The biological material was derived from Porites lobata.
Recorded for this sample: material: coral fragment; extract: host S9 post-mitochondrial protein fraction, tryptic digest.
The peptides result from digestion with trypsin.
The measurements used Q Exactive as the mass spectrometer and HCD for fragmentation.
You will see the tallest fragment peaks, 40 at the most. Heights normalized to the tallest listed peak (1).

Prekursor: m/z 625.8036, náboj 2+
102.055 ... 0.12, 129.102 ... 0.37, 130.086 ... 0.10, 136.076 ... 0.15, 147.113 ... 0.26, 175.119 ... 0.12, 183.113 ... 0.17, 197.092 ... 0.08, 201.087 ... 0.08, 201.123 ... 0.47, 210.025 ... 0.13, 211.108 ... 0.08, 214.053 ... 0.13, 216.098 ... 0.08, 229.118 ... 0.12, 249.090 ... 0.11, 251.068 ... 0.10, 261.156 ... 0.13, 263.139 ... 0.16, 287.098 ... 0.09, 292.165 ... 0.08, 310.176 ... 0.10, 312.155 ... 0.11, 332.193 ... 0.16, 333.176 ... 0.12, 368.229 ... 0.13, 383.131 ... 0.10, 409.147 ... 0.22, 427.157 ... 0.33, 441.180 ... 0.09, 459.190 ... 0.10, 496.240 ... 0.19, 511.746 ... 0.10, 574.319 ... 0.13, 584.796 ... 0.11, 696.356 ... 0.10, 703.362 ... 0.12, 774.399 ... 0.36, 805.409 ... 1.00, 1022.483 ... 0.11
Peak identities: a1 (102.055), y1-H2O (129.102), y1-NH3 (130.086), y1 (147.113), a2 (201.123), b2-H2O (211.108), b2 (229.118), y2 (261.156), b3-H2O (312.155), y3 (332.193), b4-H2O (459.190), y9(2+) (511.746), y5 (574.319), y6 (703.362), y7 (774.399), y9 (1022.483)
Best hit: EVTM(ox)AELEANK, 0.99
Modifications: oxidation on M4
Calculated mass: 1249.5860 Da
Precursor error: +5.3 ppm
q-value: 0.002
Observed mass: 1249.593 Da